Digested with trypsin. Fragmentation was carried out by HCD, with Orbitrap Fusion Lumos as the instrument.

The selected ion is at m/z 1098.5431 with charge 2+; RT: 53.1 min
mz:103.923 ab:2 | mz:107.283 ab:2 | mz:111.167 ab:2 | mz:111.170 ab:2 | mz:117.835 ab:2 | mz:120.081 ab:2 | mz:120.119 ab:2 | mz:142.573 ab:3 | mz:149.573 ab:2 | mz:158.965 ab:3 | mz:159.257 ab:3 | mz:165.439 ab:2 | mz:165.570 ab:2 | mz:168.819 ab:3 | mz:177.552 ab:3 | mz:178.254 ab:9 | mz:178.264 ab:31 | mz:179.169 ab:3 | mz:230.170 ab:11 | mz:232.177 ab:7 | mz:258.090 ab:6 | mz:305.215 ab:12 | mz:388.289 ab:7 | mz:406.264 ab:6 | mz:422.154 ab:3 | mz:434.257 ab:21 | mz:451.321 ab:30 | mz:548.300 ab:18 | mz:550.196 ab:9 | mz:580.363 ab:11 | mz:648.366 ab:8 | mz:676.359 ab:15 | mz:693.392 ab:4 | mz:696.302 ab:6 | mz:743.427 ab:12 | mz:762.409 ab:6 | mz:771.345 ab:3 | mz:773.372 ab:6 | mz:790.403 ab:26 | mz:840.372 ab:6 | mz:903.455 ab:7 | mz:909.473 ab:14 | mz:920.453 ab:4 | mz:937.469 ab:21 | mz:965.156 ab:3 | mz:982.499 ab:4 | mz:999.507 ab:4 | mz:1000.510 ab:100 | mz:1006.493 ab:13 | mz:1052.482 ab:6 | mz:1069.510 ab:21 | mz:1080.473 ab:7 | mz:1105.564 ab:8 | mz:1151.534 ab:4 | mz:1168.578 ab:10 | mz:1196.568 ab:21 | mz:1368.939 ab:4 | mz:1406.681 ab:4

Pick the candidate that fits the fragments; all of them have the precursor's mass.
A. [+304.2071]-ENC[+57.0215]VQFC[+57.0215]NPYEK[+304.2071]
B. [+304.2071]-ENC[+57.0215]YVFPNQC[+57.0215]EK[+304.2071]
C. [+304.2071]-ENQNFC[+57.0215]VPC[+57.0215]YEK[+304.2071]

Candidate C. Matched b and y ions by option: 5 for A, 5 for B and 12 for C.

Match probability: 0.99
Assignments: immonium F = 120.08, internal PC[+57.0215] = 258.09, intact tag = 305.22, a1 = 406.26, b1 = 434.26, y1 = 451.32, b2 = 548.30, internal PC[+57.0215]YE = 550.20, y2 = 580.36, a3 = 648.37, b3 = 676.36, y3 = 743.43, a4 = 762.41, b4-NH3 = 773.37, b4 = 790.40, y4 = 903.46, a5 = 909.47, b5-NH3 = 920.45, b5 = 937.47, y5-H2O = 982.50, y5 = 1000.51, b6-NH3 = 1080.47, a7 = 1168.58, b7 = 1196.57, y8 = 1406.68